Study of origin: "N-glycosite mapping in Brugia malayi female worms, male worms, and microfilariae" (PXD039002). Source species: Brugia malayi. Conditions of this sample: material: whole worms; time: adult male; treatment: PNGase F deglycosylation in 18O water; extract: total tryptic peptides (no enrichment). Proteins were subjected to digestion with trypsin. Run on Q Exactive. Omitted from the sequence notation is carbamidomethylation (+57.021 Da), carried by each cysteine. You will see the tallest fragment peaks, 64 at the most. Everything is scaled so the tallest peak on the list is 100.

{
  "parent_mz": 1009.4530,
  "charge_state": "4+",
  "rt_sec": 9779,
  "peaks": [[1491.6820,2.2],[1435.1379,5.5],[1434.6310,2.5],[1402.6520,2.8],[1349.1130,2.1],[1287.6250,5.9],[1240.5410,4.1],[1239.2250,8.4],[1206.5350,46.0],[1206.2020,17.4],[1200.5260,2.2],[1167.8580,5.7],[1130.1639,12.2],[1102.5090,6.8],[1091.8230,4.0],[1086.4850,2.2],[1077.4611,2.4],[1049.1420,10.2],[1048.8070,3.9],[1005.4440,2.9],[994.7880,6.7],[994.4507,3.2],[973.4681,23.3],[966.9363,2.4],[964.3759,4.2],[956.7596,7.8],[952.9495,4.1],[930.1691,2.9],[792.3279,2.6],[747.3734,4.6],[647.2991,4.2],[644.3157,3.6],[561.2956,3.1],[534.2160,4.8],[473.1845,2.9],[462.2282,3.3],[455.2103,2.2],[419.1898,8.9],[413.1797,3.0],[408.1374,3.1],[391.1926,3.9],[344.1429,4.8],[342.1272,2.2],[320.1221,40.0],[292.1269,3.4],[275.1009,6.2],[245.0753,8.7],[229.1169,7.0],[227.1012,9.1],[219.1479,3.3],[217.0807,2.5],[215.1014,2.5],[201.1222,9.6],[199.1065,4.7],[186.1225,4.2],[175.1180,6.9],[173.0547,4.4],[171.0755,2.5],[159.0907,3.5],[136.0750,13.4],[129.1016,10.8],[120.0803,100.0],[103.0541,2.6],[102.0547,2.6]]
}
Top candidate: DGFVDLDEYIGDMYRPEDYPELDGKEPEWVASER
Probability correct: 0.99
Modifications: none
Molecular formula: C179H256N42O63S
Intensity explained: 89%
Cleavages seen: 19 of 33
From protein: Reticulocalbin-3 (Bma-calu-1, A0A4E9ETW3)
Position in protein: 191-224
Order taken from the database: D1-G2, G11-D18, Y19-L22, G24-K25, P27-E28, S32-E33
What each peak is:
ion	m/z
imm E	102.0547
imm F	120.0803
imm Y	136.0750
imm W	159.0907
b(2)	173.0547
y(1)	175.1180
int GK	186.1225
int PE-CO	199.1065
int DL-CO	201.1222
int VD	215.1014
int SE	217.0807
int PE	227.1012
int DL	229.1169
int DE	245.0753
a(3)	292.1269
b(3)	320.1221
int PED	342.1272
int DLD	344.1429
y(3)	391.1926
int DEY	408.1374
int PEW	413.1797
b(4)	419.1898
int PELD	455.2103
y(4)	462.2282
int DLDE	473.1845
b(5)	534.2160
y(5)	561.2956
y(11)^2	644.3157
b(6)	647.2991
y(6)	747.3734
y(16)^2	952.9495
y(24)^3	956.7596
y(8)	973.4681
y(25)^3	994.4507
y(25)^3 isotope	994.7880
y(26)^3	1048.8070
y(26)^3 isotope	1049.1420
y(27)^3	1091.8230
y(9)	1102.5090
y(28)^3	1130.1639
y(29)^3	1167.8580
y(30)^3	1206.2020
b(11)-H2O	1206.5350
y(31)^3	1239.2250
y(11)	1287.6250
y(12)	1402.6520
y(24)^2	1434.6310
y(24)^2 isotope	1435.1379